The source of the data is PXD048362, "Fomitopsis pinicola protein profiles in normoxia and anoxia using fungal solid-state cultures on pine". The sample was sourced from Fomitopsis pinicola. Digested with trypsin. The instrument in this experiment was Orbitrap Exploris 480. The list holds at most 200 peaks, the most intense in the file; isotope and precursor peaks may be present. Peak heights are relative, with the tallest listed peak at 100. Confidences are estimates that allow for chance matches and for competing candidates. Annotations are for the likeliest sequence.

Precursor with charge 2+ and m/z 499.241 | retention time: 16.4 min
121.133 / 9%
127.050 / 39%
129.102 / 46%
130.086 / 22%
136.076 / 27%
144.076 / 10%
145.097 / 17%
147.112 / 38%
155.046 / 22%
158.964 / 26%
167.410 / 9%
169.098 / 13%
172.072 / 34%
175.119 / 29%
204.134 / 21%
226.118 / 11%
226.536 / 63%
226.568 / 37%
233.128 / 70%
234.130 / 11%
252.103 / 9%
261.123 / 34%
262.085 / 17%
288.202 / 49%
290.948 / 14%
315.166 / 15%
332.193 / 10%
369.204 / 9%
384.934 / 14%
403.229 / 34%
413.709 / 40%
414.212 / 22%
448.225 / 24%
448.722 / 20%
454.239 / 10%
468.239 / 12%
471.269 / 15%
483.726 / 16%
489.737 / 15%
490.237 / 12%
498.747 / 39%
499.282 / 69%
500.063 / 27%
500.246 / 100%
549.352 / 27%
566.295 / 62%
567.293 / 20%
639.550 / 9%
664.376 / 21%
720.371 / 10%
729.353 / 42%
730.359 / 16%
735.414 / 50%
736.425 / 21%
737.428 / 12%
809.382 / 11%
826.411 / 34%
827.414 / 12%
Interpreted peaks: 147.112 is y1, 204.134 is y2, 332.193 is y3, 403.229 is y4, 566.295 is y5, 729.353 is y6, 826.411 is y7, 413.709 is y7²⁺, 172.072 is b2, 129.102 is y1-H2O, 130.086 is y1-NH3, 315.166 is y3-NH3, 809.382 is y7-NH3, 155.046 is b2-NH3, 252.103 is b3-NH3, 144.076 is a2, 136.076 is immonium Y, 414.212 is y7²⁺+i, 567.293 is y5+i, 730.359 is y6+i, 827.414 is y7+i
Proposed peptide: GNPYYAQGK, 99%
PTMs: none; Theoretical neutral mass: 996.4665 Da; Intensity explained: 36%; Bonds covered: 7 of 8; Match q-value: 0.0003; Order not shown by the fragments: G1-N2